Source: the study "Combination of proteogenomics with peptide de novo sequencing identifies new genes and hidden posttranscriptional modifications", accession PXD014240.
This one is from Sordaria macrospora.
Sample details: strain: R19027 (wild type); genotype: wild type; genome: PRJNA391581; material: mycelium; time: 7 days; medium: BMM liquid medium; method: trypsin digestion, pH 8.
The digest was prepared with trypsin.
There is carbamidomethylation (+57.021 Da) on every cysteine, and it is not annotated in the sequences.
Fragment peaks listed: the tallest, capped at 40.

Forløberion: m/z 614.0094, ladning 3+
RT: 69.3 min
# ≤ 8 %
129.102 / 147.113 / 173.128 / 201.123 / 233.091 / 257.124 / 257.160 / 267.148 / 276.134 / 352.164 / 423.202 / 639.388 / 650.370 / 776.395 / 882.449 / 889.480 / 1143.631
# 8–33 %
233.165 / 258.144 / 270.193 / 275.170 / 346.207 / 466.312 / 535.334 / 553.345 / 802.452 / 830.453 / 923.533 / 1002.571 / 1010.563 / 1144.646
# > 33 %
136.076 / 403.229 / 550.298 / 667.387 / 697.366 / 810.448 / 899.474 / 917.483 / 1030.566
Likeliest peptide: RIPVSNYSLLFFGAQK [0.99]
Mods: none | Formula: C87H134N22O22 | Explained intensity: 93% | Backbone bonds with an ion: 13 of 15 | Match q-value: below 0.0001 | Protein: phosphoserine transaminase (SMACR_04494, A0A8S9A163) | Protein positions: 234-249 | Taxon: Sordaria macrospora | Neutral mass: 1839.006 Da | Stretches of unproven order: R1-I2, P3-V4
Fragment assignments: 129.10 (y1-H2O); 136.08 (immonium Y); 147.11 (y1); 173.13 (int SL-CO); 201.12 (int SL); 257.12 (int GAQ); 257.16 (y2-H2O); 258.14 (y2-NH3); 270.19 (b2); 275.17 (y2); 276.13 (int FGA); 346.21 (y3); 352.16 (int FFG); 403.23 (y4); 423.20 (int FFGA); 466.31 (b4); 535.33 (b5-H2O); 550.30 (y5); 553.35 (b5); 639.39 (a6); 667.39 (b6); 697.37 (y6); 802.45 (a7); 810.45 (y7); 830.45 (b7); 899.47 (b8-H2O); 917.48 (b8); 923.53 (y8); 1002.57 (a9); 1010.56 (y9); 1030.57 (b9)